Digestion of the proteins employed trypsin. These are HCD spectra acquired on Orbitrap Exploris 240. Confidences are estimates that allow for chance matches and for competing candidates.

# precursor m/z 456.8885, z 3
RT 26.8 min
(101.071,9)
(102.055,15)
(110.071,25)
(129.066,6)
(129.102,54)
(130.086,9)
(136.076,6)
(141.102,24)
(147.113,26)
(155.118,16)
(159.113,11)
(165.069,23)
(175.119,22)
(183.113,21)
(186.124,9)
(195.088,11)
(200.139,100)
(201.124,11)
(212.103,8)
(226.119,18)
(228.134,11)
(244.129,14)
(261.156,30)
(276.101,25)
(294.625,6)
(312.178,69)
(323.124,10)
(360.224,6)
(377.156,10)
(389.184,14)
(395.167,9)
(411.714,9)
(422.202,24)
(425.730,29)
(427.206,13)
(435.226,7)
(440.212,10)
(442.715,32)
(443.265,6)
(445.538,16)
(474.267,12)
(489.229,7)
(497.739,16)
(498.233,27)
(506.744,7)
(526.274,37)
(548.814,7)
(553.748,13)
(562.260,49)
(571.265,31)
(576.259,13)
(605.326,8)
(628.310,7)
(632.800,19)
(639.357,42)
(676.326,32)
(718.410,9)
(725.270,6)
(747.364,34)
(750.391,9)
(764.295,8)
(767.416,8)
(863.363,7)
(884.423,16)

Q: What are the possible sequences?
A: {"NIEQHASDNVNK": "99%"}

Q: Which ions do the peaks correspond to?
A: 101.071 imm Q | 102.055 imm E | 110.071 imm H | 129.102 y1-H2O+ | 130.086 y1-NH3+ | 147.113 y1+ | 200.139 a2+ | 228.134 b2+ | 244.129 y2-NH3+ | 261.156 y2+ | 360.224 y3+ | 377.156 internal EQH-H2O | 395.167 internal EQH | 442.715 y8++ | 474.267 y4+ | 497.739 y9-H2O++ | 498.233 y9-NH3++ | 506.744 y9++ | 562.260 y10-H2O++ | 571.265 y10++ | 676.326 y6+ | 747.364 y7+ | 884.423 y8+

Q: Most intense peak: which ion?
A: The annotation at m/z 200.139 is a2+, which stands for the first 2 residues (NI), charge 1+, minus CO.

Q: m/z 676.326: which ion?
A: m/z 676.326 represents y6+, namely the last 6 residues (SDNVNK), charge 1+.